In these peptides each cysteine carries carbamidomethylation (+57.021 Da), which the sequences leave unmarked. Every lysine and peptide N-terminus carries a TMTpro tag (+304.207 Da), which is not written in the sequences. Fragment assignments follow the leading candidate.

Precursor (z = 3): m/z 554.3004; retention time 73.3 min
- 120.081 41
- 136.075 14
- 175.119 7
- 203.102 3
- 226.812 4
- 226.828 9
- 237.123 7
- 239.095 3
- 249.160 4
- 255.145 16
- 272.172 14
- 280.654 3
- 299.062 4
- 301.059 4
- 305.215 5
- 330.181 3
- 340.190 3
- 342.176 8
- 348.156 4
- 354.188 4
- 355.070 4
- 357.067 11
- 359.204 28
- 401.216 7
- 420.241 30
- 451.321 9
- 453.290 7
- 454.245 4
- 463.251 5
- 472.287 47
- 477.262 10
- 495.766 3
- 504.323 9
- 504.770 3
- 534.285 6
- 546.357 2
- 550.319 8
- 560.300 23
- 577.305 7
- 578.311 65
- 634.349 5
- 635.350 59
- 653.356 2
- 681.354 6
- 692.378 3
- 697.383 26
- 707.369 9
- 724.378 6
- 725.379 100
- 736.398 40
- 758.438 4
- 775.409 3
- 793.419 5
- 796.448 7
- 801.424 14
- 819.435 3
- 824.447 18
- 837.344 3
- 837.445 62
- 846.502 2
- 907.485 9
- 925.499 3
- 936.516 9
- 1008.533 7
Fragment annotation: [(175.12, "y1 +R"), (272.17, "y2 +P"), (359.20, "y3 +S"), (472.29, "y4 +L"), (635.35, "y5 +Y"), (736.40, "y6 +T"), (837.45, "y7 +T"), (936.52, "y8 +V"), (420.24, "b1 +N[Deamidated]"), (477.26, "b2 +G"), (578.31, "b3 +T"), (725.38, "b4 +F"), (824.45, "b5 +V"), (925.50, "b6 +T"), (255.15, "y2-17"), (342.18, "y3-17"), (819.44, "y7-18"), (560.30, "b3-18"), (707.37, "b4-18"), (907.49, "b6-18"), (1008.53, "b7-18"), (550.32, "a3"), (697.38, "a4"), (796.45, "a5"), (203.10, "internal TT"), (120.08, "F immonium"), (136.08, "Y immonium"), (305.22, "intact tag")]
Best candidate: N[Deamidated]GTFVTTYLSPR
Confidence: 99%
Mods: deamidation on N1
Precursor mass error: +0.1 ppm
Matched intensity: 79%
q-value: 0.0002
Measured neutral mass: 1659.879 Da

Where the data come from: Proteins were proteolysed with trypsin. Mass spectrometer used: Orbitrap Fusion Lumos.